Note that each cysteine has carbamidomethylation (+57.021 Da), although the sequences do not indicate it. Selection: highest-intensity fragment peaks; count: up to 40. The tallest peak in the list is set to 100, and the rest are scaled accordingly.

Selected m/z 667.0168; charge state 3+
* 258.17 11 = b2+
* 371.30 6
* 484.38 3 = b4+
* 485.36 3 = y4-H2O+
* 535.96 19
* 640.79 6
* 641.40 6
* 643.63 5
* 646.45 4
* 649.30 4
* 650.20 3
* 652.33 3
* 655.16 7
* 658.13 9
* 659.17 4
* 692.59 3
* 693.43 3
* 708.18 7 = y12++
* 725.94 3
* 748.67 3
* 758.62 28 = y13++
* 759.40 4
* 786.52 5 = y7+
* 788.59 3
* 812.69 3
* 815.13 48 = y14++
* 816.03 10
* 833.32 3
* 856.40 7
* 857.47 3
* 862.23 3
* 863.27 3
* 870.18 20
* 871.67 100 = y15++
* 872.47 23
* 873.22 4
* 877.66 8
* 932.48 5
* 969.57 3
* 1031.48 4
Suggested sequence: AWLITEEELKDPANLEK
Chance of being right: 99%
Close rivals: none
PTMs: none | Calculated monoisotopic mass: 1998.0310 Da | Intensity explained: 51% | Bond coverage: 5 of 16 | Protein match: Uncharacterized protein (A0A8W8LLD9) | Location: 361-377 | Species: Magallana gigas | Order not shown by the fragments: A1-W2, E6-K10, D11-K17

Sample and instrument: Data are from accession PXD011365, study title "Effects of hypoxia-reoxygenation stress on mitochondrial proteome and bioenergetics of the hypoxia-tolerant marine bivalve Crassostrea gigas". The sample material stems from Magallana gigas. The digestion used trypsin. Fragment ions were generated by CID. Fragment masses are of low resolution, good to about 0.5 m/z.